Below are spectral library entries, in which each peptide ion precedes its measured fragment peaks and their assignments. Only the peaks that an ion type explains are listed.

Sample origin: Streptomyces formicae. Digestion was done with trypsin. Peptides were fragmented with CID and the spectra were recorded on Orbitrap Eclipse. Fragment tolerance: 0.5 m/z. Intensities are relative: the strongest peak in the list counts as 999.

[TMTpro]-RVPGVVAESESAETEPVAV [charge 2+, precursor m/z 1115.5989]
385.25:73 = y4;
461.27:23 = b1;
560.44:56 = b2;
665.02:20 = b10++;
708.35:23 = b11++;
744.26:31 = y7;
808.41:122 = b13++;
813.55:40 = b5;
858.95:129 = b14++;
884.42:21 = y9-H2O;
912.62:90 = b6;
914.48:183 = b15-H2O++;
923.45:999 = b15++;
971.95:191 = b16++;
983.60:86 = b7;
1021.48:772 = b17++;
1057.06:769 = b18++;
1084.65:49 = a8;
1199.66:31 = b9;
1328.78:111 = b10;
1329.76:16 = b10 M+1;
1415.76:49 = b11;
1486.77:78 = b12;
1615.81:149 = b13;
1616.70:17 = b13 M+1;
1670.81:41 = y17;
1671.77:16 = y17 M+1;
1716.90:78 = b14;
1845.92:466 = b15;
1846.97:148 = b15 M+1
Confidence in the match: secure